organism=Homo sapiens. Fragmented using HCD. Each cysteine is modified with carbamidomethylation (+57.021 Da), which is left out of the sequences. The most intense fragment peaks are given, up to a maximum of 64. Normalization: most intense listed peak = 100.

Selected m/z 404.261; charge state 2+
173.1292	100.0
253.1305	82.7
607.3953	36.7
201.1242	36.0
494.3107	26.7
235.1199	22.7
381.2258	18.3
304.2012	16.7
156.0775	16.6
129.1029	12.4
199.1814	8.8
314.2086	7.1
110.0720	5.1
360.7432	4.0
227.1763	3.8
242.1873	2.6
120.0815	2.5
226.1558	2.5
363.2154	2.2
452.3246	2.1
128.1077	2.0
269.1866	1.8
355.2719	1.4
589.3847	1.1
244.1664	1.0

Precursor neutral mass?
By the relation M = (m/z − 1.00728) × 2, M is 806.507 Da.

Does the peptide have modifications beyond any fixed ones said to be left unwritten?
No, none.

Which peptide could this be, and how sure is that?
SLLLKPH, probability 99%

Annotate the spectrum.
- 173.1292: a2
- 253.1305: y2
- 607.3953: y5
- 201.1242: b2
- 494.3107: y4
- 235.1199: y2-H2O
- 381.2258: y3
- 304.2012: y5++
- 156.0775: y1
- 199.1814: internal-LL-CO
- 314.2086: b3
- 110.0720: immonium H
- 360.7432: y6++
- 227.1763: internal-LL
- 242.1873: internal-LK
- 226.1558: internal-KP
- 363.2154: y3-H2O
- 452.3246: internal-LLKP
- 355.2719: internal-LLK

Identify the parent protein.
Serine/threonine-protein kinase PLK1 (PLK1, P53350), residues 87 to 93.

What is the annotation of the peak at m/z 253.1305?
m/z 253.1305 is labelled y2, which refers to the last 2 residues (PH), charge 1+.